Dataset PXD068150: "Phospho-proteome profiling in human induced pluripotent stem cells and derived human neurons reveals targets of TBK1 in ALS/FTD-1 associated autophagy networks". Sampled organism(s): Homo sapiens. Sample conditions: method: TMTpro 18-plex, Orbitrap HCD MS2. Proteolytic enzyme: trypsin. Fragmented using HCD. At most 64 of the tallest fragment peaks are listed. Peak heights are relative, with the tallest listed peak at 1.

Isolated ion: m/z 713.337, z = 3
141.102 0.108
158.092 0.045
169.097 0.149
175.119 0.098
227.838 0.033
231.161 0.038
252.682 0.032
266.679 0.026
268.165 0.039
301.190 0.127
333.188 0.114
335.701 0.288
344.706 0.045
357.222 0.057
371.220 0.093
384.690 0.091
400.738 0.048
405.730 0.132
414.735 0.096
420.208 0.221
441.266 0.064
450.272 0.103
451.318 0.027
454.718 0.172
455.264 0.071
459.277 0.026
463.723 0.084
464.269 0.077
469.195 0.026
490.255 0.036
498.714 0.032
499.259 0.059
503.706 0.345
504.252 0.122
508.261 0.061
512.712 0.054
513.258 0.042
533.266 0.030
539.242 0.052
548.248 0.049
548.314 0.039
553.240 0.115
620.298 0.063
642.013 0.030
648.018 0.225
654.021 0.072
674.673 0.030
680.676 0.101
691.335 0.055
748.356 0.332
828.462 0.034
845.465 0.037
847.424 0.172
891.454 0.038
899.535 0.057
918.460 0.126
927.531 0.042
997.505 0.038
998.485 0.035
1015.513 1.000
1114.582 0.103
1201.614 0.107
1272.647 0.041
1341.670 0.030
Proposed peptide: [+304.2071]-RAS[+79.9663]S[+79.9663]ASVPAVGASAEGTR
Posterior probability: 99%
Mods: a TMTpro tag on the N-terminus, phosphorylation on S3 and phosphorylation on S4 | Explained intensity: 64% | Bonds covered: 14 of 17 | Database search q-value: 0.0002 | Protein: Pantothenate kinase 2, mitochondrial (PANK2, Q9BZ23) | Protein positions: 166-183
Annotation: {"internal PA-CO": 141.102, "y1-NH3": 158.092, "internal PA": 169.097, "y1": 175.119, "b1++": 231.161, "b2++": 266.679, "internal VPA": 268.165, "b3-H3PO4++": 301.190, "y3": 333.188, "b4-H3PO4++": 384.690, "b5-H3PO4++": 420.208, "b6-H3PO4++": 463.723, "b5++": 469.195, "y11-H2O++": 499.259, "b6-H2O++": 503.706, "y11++": 508.261, "b6++": 512.712, "b7-H3PO4++": 513.258, "y5": 533.266, "b7-H2O++": 553.240, "y6": 620.298, "parent-H3PO4+++": 680.676, "y7": 691.335, "y8": 748.356, "y9": 847.424, "y10": 918.460, "y11-H2O": 997.505, "y11-NH3": 998.485, "y11": 1015.513, "y12": 1114.582, "y13": 1201.614, "y14": 1272.647, "y15-H3PO4": 1341.670}